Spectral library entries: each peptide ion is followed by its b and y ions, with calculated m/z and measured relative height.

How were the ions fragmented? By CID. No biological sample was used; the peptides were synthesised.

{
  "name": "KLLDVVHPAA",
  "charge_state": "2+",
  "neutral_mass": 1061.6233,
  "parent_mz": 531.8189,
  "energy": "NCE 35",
  "peaks": [[242.186,5,"b2"],[258.145,53,"y3"],[355.270,5,"b3"],[395.204,11,"y4"],[403.250,15,"b7(2+)"],[451.777,13,"b8(2+)"],[467.771,5,"y9(2+)"],[470.297,19,"b4"],[487.295,58,"b9(2+)"],[494.272,10,"y5"],[569.366,7,"b5"],[593.341,19,"y6"],[668.434,14,"b6"],[708.367,18,"y7"],[805.493,100,"b7"],[821.452,37,"y8"],[934.536,33,"y9"]]
}

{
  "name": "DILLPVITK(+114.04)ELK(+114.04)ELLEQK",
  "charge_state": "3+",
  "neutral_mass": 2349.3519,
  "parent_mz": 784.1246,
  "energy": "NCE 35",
  "peaks": [[229.118,2,"b2"],[342.202,9,"b3"],[455.286,4,"b4"],[743.417,1,"y10(2+)"],[793.941,1,"y11(2+)"],[850.483,1,"y12(2+)"],[900.017,1,"y13(2+)"],[948.544,100,"y14(2+)"],[1005.086,11,"y15(2+)"],[1061.628,45,"y16(2+)"]]
}

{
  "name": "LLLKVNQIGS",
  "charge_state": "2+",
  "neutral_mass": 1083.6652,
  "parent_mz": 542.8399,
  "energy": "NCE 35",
  "peaks": [[163.071,3,"y2"],[227.175,34,"b2"],[276.155,12,"y3"],[284.215,9,"b5(2+)"],[340.259,19,"b3"],[341.237,14,"b6(2+)"],[373.214,5,"y7(2+)"],[404.214,16,"y4"],[405.266,34,"b7(2+)"],[429.756,14,"y8(2+)"],[461.808,58,"b8(2+)"],[468.354,27,"b4"],[486.298,56,"y9(2+)"],[490.319,78,"b9(2+)"],[518.257,27,"y5"],[567.423,25,"b5"],[617.325,12,"y6"],[681.466,20,"b6"],[745.420,30,"y7"],[809.524,100,"b7"],[858.504,94,"y8"],[922.608,39,"b8"],[971.588,3,"y9"],[979.630,6,"b9"]]
}

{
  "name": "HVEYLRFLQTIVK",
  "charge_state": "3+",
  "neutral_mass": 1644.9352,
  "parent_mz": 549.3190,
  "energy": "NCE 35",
  "peaks": [[237.135,13,"b2"],[246.181,6,"y2"],[359.265,1,"y3"],[366.177,1,"b3"],[399.716,4,"b6(2+)"],[460.313,2,"y4"],[473.251,2,"b7(2+)"],[502.816,2,"y8(2+)"],[529.241,3,"b4"],[529.793,7,"b8(2+)"],[559.358,1,"y9(2+)"],[588.372,2,"y5"],[593.822,11,"b9(2+)"],[640.890,8,"y10(2+)"],[642.325,1,"b5"],[644.346,48,"b10(2+)"],[701.456,24,"y6"],[705.411,100,"y11(2+)"],[750.422,17,"b12(2+)"],[754.945,62,"y12(2+)"],[848.524,2,"y7"],[1058.578,1,"b8"],[1287.684,1,"b10"]]
}

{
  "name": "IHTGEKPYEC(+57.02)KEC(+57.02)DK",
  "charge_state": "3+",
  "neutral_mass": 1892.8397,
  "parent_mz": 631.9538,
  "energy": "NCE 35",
  "peaks": [[251.150,27,"b2"],[262.140,1,"y2"],[352.198,4,"b3"],[420.173,4,"y6(2+)"],[422.170,4,"y3"],[463.740,1,"b8(2+)"],[528.261,1,"b9(2+)"],[538.262,1,"b5"],[551.213,4,"y4"],[566.226,1,"y8(2+)"],[608.277,4,"b10(2+)"],[614.752,19,"y9(2+)"],[666.357,2,"b6"],[672.324,2,"b11(2+)"],[678.800,5,"y10(2+)"],[679.308,5,"y5"],[736.846,3,"b12(2+)"],[743.321,2,"y11(2+)"],[763.410,4,"b7"],[771.832,28,"y12(2+)"],[822.356,100,"y13(2+)"],[839.339,5,"y6"],[874.374,11,"b14(2+)"],[968.381,2,"y7"],[1055.516,1,"b9"],[1228.497,3,"y9"]]
}

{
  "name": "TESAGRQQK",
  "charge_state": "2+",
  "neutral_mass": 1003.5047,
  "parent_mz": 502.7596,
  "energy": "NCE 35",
  "peaks": [[147.113,2,"y1"],[231.098,23,"b2"],[275.171,2,"y2"],[308.680,2,"y5(2+)"],[318.130,5,"b3"],[344.198,5,"y6(2+)"],[365.678,1,"b7(2+)"],[387.714,100,"y7(2+)"],[389.167,3,"b4"],[403.230,2,"y3"],[429.707,3,"b8(2+)"],[446.188,3,"b5"],[452.236,11,"y8(2+)"],[559.331,4,"y4"],[602.289,5,"b6"],[616.353,19,"y5"],[687.390,14,"y6"],[730.348,6,"b7"],[774.422,46,"y7"],[858.406,14,"b8"]]
}

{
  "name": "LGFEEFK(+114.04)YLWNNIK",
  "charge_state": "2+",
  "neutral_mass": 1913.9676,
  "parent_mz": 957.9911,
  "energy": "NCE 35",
  "peaks": [[318.181,3,"b3"],[374.240,13,"y3"],[447.224,7,"b4"],[475.758,2,"y7(2+)"],[483.240,2,"b7(2+)"],[488.283,36,"y4"],[564.772,3,"b8(2+)"],[576.266,6,"b5"],[596.827,2,"y8(2+)"],[621.314,1,"b9(2+)"],[670.362,2,"y9(2+)"],[674.362,100,"y5"],[714.353,3,"b10(2+)"],[723.335,10,"b6"],[734.883,2,"y10(2+)"],[771.375,3,"b11(2+)"],[787.446,53,"y6"],[799.404,10,"y11(2+)"],[828.396,14,"b12(2+)"],[872.938,24,"y12(2+)"],[884.938,14,"b13(2+)"],[901.449,70,"y13(2+)"],[950.509,53,"y7"],[965.473,11,"b7"],[1128.536,32,"b8"],[1192.647,34,"y8"],[1241.620,65,"b9"],[1339.716,28,"y9"],[1427.699,40,"b10"],[1468.758,12,"y10"],[1541.742,15,"b11"],[1597.801,1,"y11"],[1655.785,6,"b12"],[1768.869,7,"b13"]]
}

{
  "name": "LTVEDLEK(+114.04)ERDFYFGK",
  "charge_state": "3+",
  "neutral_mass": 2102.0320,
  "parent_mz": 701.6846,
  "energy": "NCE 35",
  "peaks": [[215.139,2,"b2"],[443.250,1,"b4"],[466.735,2,"y7(2+)"],[514.266,1,"y4"],[531.256,3,"y8(2+)"],[558.277,1,"b5"],[652.325,6,"y9(2+)"],[661.334,3,"y5"],[664.346,10,"b10(2+)"],[671.361,1,"b6"],[716.846,3,"y10(2+)"],[721.860,1,"b11(2+)"],[773.388,11,"y11(2+)"],[830.902,12,"y12(2+)"],[876.926,1,"b13(2+)"],[895.423,26,"y13(2+)"],[944.957,100,"y14(2+)"],[995.481,18,"y15(2+)"]]
}